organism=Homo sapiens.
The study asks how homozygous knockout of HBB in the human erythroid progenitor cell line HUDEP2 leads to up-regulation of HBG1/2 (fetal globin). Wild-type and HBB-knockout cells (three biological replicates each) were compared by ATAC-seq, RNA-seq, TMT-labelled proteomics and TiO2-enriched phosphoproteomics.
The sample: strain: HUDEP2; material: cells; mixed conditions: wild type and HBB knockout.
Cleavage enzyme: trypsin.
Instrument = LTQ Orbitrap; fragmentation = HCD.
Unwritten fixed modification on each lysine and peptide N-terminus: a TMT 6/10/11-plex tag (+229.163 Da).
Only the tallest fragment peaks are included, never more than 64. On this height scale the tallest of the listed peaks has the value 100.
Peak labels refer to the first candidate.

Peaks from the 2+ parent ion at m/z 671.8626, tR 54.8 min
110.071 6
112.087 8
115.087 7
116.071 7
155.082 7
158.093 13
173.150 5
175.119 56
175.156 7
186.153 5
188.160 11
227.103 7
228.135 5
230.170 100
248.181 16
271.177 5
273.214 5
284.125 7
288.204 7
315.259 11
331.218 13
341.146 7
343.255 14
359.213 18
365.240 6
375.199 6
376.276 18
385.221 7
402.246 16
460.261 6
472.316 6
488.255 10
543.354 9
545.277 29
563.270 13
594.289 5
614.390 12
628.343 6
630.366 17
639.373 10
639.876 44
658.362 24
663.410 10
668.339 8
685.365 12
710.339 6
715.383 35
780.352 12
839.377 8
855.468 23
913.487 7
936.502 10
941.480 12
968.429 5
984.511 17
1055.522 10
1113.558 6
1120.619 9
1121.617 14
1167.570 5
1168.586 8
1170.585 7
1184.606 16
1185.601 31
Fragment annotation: 175.12 is y1, 288.20 is y2, 402.25 is y3, 628.34 is y5, 685.37 is y6, 855.47 is y8, 984.51 is y9, 359.21 is b1, 488.26 is b2, 545.28 is b3, 658.36 is b4, 715.38 is b5, 941.48 is b7, 1055.52 is b8, 158.09 is y1-NH3, 271.18 is y2-NH3, 385.22 is y3-NH3, 668.34 is y6-NH3, 331.22 is a1, 460.26 is a2, 630.37 is a4, 913.49 is a7, 228.14 is GIG internal, 284.13 is GPE internal, 341.15 is PEN internal, 112.09 is imm R-NH3, 230.17 is intact tag
Peptide call: EEGIGPENLR
How sure: 99%
Chemical formula: C54[13C]4H96N15[15N]O20
Theoretical neutral mass: 1341.7091 Da
Error: +1.1 ppm
Intensity explained: 56%
Cleavages seen: 8 of 9
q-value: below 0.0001